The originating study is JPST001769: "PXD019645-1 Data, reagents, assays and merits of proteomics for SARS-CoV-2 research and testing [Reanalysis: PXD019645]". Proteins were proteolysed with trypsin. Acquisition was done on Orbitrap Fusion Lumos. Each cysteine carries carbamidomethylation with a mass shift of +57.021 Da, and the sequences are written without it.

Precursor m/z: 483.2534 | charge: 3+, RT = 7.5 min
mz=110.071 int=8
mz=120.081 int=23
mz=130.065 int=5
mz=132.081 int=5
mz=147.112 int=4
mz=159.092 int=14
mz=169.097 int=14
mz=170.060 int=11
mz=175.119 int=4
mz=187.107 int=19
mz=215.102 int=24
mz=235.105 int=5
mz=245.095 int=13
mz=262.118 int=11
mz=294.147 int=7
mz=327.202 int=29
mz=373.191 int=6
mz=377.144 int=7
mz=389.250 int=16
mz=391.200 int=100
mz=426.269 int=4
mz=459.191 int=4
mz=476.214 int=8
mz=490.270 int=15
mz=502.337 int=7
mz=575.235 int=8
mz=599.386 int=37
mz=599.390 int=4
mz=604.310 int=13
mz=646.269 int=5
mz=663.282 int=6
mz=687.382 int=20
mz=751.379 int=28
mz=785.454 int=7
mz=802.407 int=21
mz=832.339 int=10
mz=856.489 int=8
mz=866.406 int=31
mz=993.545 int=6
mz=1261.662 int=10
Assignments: y1 +R at 175.119; y3 +IT at 389.250; y4 +I at 502.337; y5 +P at 599.386; y7 +AD at 785.454; y8 +A at 856.489; y9 +H at 993.545; y12 +GPN at 1261.662; b5-NH3 at 575.235; b6-NH3 at 646.269; b8-NH3 at 832.339; imm. H at 110.071; imm. W at 159.092
Proposed peptides:
1. WGPNHAADPIITR: almost certain
Mods: none | Monoisotopic mass: 1446.7368 Da | Precursor mass error: +1.1 ppm | Bonds covered: 8 of 12 | Precursor neutral mass: 1446.738 Da | Residues whose order the peaks leave open: G2-N4, A7-D8, I11-T12